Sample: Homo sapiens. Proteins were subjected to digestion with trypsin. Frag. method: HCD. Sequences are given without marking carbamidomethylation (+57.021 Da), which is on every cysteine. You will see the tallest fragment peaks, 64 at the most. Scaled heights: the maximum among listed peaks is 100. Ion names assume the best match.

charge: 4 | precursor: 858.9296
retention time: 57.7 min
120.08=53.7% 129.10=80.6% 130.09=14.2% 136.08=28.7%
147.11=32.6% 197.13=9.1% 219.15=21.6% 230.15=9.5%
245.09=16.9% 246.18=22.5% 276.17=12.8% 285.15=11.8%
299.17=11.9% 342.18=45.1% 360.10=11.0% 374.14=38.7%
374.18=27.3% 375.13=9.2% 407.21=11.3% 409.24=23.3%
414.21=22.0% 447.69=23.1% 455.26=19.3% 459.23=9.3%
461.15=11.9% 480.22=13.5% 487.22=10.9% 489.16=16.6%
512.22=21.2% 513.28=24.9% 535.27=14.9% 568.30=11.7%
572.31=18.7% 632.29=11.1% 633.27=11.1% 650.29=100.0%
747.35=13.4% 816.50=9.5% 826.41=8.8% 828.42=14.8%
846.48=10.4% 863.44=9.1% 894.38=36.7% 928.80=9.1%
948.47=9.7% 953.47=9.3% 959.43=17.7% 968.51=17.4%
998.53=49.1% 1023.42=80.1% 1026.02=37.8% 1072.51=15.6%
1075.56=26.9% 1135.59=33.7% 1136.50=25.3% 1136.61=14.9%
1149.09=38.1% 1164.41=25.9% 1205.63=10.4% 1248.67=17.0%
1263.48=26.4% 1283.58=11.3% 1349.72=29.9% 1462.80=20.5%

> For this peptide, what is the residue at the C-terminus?
Lysine, i.e. K.

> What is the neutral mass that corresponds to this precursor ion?
(m/z − 1.00728) × 4 = 3431.689 Da.

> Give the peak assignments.
- 147.11: y(1) +K
- 246.18: y(2) +V
- 409.24: y(3) +Y
- 572.31: y(4) +Y
- 828.42: y(6) +QQ
- 998.53: y(8) +GL
- 1135.59: y(9) +H
- 568.30: y(9) 2+
- 1248.67: y(10) +L
- 1349.72: y(11) +T
- 1462.80: y(12) +L
- 846.48: y(14) 2+ +TK
- 968.51: y(16) 2+ +DE
- 1026.02: y(17) 2+ +D
- 1075.56: y(18) 2+ +V
- 1149.09: y(19) 2+ +F
- 1205.63: y(20) 2+ +I
- 276.17: b(2) +KF
- 407.21: b(3) +M
- 535.27: b(4) +Q
- 650.29: b(5) +D
- 747.35: b(6) +P
- 374.18: b(6) 2+
- 894.38: b(7) +M[Oxidation]
- 447.69: b(7) 2+
- 1023.42: b(8) +E
- 512.22: b(8) 2+
- 1283.58: b(10) +IF
- 129.10: y(1)-H2O
- 130.09: y(1)-NH3
- 342.18: y(5)-NH3 2+
- 632.29: b(5)-H2O
- 633.27: b(5)-NH3
- 959.43: b(8)-CH4SO
- 1072.51: b(9)-CH4SO
- 230.15: int(TK)
- 245.09: int(PM[Oxidation])
- 299.17: int(GLQ)
- 360.10: int(DDE)
- 374.14: int(PM[Oxidation]E)
- 375.13: int(MQD)
- 461.15: int(DDET)
- 487.22: int(PM[Oxidation]EI)
- 489.16: int(DPM[Oxidation]E)
- 120.08: imm. F
- 136.08: imm. Y

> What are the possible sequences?
  KFMQDPM[Oxidation]EIFVDDETKLTLHGLQQYYVK, firm

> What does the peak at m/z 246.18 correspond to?
Ion: y(2). m/z: 246.18. Corresponds to the last 2 residues (VK), charge 1+.

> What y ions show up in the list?
y1, y2, y3, y4, y6, y8, y9, y10, y11, y12, y14, y16, y17, y18, y19 and y20.

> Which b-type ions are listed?
b2, b3, b4, b5, b6, b7, b8 and b10.

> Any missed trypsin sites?
Yes: after K1 and K16 (2 in all).